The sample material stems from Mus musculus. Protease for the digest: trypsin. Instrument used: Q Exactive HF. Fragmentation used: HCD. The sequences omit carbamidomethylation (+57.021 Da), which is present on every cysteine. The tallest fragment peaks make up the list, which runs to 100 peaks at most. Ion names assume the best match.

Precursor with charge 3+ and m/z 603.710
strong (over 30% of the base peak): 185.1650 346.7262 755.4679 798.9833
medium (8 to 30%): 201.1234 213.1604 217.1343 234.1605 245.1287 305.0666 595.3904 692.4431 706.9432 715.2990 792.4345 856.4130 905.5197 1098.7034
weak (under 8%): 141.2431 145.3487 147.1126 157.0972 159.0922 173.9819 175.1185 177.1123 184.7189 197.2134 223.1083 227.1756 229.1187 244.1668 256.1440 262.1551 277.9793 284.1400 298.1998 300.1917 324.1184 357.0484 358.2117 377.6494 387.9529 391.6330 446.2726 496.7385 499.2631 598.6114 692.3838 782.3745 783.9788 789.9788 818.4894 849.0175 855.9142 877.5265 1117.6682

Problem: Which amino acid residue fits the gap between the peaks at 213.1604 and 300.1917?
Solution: The distance between the peaks is 87.0313, which fits the residue mass of serine (S), 87.0320.

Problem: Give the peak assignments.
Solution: y1 (175.1185) | y5 (595.3904) | y5++ (298.1998) | y6 (692.4431) | y6++ (346.7262) | y10 (1098.7034) | y13++ (706.9432) | y14++ (755.4679) | y15++ (798.9833) | b2 (213.1604) | b3 (300.1917) | b9 (905.5197) | b11 (1117.6682) | y15-H2O++ (789.9788) | a2 (185.1650) | a9 (877.5265) | int(LL) (227.1756)

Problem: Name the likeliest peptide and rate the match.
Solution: LVSPASRPPVLPPLLPR, almost certain